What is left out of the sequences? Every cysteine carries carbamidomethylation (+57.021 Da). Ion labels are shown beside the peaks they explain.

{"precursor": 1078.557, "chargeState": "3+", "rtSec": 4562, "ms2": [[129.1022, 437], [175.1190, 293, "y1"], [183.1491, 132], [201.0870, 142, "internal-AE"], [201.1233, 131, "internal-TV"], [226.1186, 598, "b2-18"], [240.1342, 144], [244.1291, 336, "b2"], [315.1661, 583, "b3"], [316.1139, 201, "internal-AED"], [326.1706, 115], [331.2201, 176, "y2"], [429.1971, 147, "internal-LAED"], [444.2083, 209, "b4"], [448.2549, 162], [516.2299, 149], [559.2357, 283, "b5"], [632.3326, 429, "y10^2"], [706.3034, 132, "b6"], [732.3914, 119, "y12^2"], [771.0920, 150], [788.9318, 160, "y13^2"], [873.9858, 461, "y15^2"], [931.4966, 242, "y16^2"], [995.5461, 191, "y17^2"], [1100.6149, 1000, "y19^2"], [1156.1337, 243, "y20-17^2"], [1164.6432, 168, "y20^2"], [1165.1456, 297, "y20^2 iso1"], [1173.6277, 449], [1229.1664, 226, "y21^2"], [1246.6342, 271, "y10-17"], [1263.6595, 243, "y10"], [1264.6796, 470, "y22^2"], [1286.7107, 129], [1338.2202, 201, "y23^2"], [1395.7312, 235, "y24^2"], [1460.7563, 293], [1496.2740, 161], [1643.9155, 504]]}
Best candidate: (+43.01)-SLAEDFAEQPIKDAVITVPVFFNQAERR
Conf.: very strong
Formula: C145H225N39O45 | From protein: Hypoxia up-regulated protein 1 (HYOU1, Q9Y4L1) | Residues: 159-186 | Species: Homo sapiens | Precursor neutral mass: 3232.649 Da | Order not shown by the fragments: S1-L2, P10-I11, A14-V15, T17-V18, P19-E26

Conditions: Material from Homo sapiens was analysed. Experimental condition: clinical group: histologically normal; time: adult; material: natural killer cells; extract: basic reversed-phase peptide fractionation; method: basic reversed-phase fractionation, LTQ Orbitrap Elite; fraction: 25. Digestion enzyme: trypsin. Precursor fragmentation: HCD.